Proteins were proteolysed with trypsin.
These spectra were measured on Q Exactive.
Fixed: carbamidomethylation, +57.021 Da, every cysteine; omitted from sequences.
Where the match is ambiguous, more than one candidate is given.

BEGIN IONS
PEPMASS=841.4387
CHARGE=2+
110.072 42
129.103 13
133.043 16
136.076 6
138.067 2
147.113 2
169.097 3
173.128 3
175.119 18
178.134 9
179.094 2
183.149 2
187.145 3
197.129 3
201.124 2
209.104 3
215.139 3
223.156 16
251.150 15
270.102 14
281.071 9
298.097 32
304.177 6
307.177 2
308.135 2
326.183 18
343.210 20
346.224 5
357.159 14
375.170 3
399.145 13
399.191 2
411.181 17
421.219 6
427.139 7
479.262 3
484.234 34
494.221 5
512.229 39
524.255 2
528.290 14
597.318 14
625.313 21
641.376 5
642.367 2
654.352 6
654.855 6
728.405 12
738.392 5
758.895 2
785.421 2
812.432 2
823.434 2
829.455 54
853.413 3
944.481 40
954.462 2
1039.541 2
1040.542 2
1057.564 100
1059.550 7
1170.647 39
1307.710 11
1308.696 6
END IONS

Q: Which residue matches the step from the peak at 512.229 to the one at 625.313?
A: Difference 113.084, in line with leucine or isoleucine (L/I) (residue mass 113.084).

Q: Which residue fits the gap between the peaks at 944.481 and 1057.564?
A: The residue mass of leucine or isoleucine (L/I) is 113.084, which matches the gap of 113.083.

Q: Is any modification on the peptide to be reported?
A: No modifications to list.

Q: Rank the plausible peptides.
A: ITCHILDTSLGQPAR
Conf.: 99%
Lower-ranked matches: nothing close

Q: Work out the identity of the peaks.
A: y1 = 175.119 | y3 = 343.210 | y5 = 528.290 | y6 = 641.376 | y7 = 728.405 | y8 = 829.455 | y9 = 944.481 | y10 = 1057.564 | y11 = 1170.647 | y12 = 1307.710 | y12^2 = 654.352 | b2 = 215.139 | b3 = 375.170 | b4 = 512.229 | b5 = 625.313 | b6 = 738.392 | y3-17 = 326.183 | y8-17 = 812.432 | y10-17 = 1040.542 | b2-18 = 197.129 | b3-18 = 357.159 | b4-18 = 494.221 | a2 = 187.145 | a4 = 484.234 | a5 = 597.318 | internal-PA = 169.097 | internal-SL-28 = 173.128 | internal-SL = 201.124 | internal-HI-28 = 223.156 | internal-HI = 251.150 | internal-CH-28 = 270.102 | internal-CH = 298.097 | internal-TCH = 399.145 | internal-CHI = 411.181 | internal-HILD = 479.262 | immonium H = 110.072 | immonium C(cam) = 133.043 | y12^2 M+1 = 654.855

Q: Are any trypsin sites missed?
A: No.

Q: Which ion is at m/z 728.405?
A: At m/z 728.405: y7, corresponding to the last 7 residues (SLGQPAR), charge 1+.